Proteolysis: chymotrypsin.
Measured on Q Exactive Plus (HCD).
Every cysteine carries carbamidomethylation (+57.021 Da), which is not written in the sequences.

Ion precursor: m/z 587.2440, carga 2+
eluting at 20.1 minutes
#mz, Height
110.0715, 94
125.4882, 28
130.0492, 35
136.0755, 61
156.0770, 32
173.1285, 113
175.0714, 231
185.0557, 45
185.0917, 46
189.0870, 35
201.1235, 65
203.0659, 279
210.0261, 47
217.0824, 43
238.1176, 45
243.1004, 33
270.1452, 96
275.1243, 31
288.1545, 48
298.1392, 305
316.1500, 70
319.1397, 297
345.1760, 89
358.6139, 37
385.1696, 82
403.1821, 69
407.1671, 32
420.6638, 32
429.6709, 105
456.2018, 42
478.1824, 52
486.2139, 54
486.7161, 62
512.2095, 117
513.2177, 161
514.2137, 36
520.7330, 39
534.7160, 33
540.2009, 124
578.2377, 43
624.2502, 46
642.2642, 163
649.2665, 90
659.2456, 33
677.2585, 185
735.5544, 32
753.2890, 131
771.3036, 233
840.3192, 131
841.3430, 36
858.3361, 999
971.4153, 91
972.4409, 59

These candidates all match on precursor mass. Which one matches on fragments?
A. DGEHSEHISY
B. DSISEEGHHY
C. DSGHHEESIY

Result: B, DSISEEGHHY.

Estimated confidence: 0.99
Fragment annotation: 110.0715: Imm-H, 136.0755: Imm-Y, 173.1285: int(SI-CO), 175.0714: a2, 185.0557: b2-H2O, 189.0870: int(SE-CO), 201.1235: int(SI), 203.0659: b2, 217.0824: int(SE), 275.1243: int(HH), 288.1545: a3, 298.1392: b3-H2O, 316.1500: b3, 319.1397: y2, 385.1696: b4-H2O, 403.1821: b4, 420.6638: y7-H2O 2+, 429.6709: y7 2+, 456.2018: y3, 486.2139: y8 2+, 486.7161: y8 2+ M+1, 513.2177: y4, 514.2137: b5-H2O, 578.2377: p-H2O 2+, 624.2502: y5-H2O, 642.2642: y5, 753.2890: y6-H2O, 771.3036: y6, 840.3192: y7-H2O, 858.3361: y7, 971.4153: y8